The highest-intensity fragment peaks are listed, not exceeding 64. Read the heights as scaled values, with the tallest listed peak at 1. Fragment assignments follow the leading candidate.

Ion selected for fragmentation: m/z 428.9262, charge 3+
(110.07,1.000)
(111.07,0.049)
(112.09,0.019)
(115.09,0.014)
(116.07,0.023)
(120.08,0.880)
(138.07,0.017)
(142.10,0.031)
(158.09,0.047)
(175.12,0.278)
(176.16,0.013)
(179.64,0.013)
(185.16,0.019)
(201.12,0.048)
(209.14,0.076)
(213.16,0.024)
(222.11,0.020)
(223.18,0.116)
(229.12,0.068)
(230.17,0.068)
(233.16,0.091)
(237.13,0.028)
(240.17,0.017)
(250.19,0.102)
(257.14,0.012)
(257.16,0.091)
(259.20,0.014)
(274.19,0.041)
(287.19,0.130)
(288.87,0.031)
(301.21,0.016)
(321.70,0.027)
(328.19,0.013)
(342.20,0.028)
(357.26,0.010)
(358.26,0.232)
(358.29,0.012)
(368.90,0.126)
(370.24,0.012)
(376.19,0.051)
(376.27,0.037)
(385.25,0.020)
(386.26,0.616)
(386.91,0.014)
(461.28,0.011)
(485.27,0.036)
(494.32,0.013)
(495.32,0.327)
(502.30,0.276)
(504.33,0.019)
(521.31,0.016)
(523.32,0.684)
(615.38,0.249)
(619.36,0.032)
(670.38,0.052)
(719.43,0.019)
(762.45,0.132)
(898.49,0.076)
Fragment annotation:
y1: 175.12
y2: 274.19
y4: 502.30
y5: 615.38
y6: 762.45
b1: 287.19
b2: 386.26
b3: 523.32
b4: 670.38
b6: 898.49
y1-NH3: 158.09
y2-NH3: 257.16
y3-NH3: 370.24
y4-NH3: 485.27
a1: 259.20
a2: 358.26
a3: 495.32
internal-IV-CO: 185.16
internal-ID-CO: 201.12
internal-VH-CO: 209.14
internal-IV: 213.16
internal-ID: 229.12
internal-VH: 237.13
internal-DIV: 328.19
internal-IDI: 342.20
internal-FID: 376.19
imm. H: 110.07
imm. R-NH3: 112.09
imm. F: 120.08
tag ion: 230.17
imm. H M+1: 111.07
Best match: [TMT6plex]-GVHFIDIVR
Confidence: confident, 99%
Next best: none in contention
Molecular formula: C57[13C]4H98N15[15N]O14; Calculated mass: 1283.7553 Da; Matched intensity: 87%; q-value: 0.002; Order taken from the database: none

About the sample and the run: Species of origin: Nematostella vectensis. The sample: material: decellularized mesoglea (extracellular matrix). Enzymatic digestion was performed using trypsin. The mass spectrometer used for acquisition was Q Exactive.